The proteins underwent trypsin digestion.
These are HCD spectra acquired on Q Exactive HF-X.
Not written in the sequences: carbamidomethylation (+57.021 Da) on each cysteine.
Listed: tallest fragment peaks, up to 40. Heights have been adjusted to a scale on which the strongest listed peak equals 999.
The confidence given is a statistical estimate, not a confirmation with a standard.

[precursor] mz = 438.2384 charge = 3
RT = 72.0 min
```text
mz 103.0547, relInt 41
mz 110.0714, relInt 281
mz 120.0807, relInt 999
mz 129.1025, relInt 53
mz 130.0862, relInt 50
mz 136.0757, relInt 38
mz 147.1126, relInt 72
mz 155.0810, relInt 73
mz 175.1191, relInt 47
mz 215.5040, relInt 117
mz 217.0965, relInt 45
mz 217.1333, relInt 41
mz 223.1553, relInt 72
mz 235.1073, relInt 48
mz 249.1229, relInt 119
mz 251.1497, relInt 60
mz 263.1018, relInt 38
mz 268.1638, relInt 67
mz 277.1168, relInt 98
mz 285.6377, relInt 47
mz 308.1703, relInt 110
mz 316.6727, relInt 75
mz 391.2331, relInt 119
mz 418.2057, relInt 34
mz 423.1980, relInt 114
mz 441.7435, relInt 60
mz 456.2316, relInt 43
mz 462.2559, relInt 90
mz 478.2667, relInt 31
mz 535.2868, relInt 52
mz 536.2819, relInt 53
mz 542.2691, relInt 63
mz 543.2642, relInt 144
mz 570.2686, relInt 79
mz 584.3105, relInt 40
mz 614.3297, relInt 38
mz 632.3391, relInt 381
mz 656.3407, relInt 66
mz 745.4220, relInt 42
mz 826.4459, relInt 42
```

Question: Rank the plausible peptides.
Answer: FELPGLLSGSHR
ID confidence: 99%
Not ruled out: none

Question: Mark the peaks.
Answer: {"175.1191": "y(1)", "456.2316": "y(4)", "543.2642": "y(5)", "656.3407": "y(6)", "826.4459": "y(8)", "462.2559": "y(9)^2+", "277.1168": "b(2)", "249.1229": "a(2)", "155.0810": "int PG", "268.1638": "int LPG", "110.0714": "immonium H", "120.0807": "immonium F"}

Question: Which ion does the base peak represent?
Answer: Identity of m/z 120.0807: immonium F - the immonium ion of phenylalanine.